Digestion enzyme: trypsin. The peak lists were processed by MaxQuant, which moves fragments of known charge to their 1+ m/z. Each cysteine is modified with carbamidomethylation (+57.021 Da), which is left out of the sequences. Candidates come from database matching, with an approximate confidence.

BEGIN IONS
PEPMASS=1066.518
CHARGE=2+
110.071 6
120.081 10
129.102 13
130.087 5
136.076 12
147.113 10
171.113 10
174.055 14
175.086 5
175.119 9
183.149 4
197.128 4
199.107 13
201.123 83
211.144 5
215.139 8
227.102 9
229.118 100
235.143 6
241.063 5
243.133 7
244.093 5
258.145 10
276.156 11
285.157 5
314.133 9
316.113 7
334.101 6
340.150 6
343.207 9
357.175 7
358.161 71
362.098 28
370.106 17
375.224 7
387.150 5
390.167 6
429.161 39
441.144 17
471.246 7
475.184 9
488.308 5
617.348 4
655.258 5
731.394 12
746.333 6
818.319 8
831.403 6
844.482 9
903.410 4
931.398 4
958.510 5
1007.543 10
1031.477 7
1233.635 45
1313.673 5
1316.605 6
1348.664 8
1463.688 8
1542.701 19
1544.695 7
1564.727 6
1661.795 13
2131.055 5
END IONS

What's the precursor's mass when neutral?
2131.021 Da [(m/z − 1.00728) × 2].

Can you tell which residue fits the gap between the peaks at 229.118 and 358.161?
Spacing 129.043 -> glutamate (E), residue mass 129.043.

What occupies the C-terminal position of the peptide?
Lysine (K).

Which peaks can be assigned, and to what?
* 129.102 = y1-18
* 130.087 = y1-17
* 136.076 = imm Y
* 147.113 = y1
* 171.113 = internal-PT-28
* 183.149 = internal-LP-28
* 199.107 = internal-PT
* 201.123 = a2
* 211.144 = internal-LP
* 215.139 = internal-LE-28
* 227.102 = internal-PE
* 229.118 = b2
* 243.133 = internal-LE
* 244.093 = internal-NE
* 258.145 = y2-18
* 276.156 = y2
* 314.133 = internal-PTD
* 340.150 = b3-18
* 357.175 = internal-LNE
* 358.161 = b3
* 375.224 = y3
* 390.167 = internal-PEY
* 429.161 = internal-PTDD
* 471.246 = b4
* 488.308 = y4
* 617.348 = y5
* 655.258 = internal-PTDDPE
* 731.394 = y6
* 746.333 = internal-PEYLNE
* 831.403 = y14(2+)
* 844.482 = y7
* 1007.543 = y8
* 1233.635 = y10
* 1348.664 = y11
* 1463.688 = y12
* 1564.727 = y13
* 1661.795 = y14

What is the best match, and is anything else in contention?
DLELPTDDPEYLNELVEK (confidence 0.99)

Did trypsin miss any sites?
No, none.

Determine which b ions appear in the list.
b2, b3 and b4.

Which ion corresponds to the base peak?
That's b2 at m/z 229.118, in other words the first 2 residues (DL), charge 1+.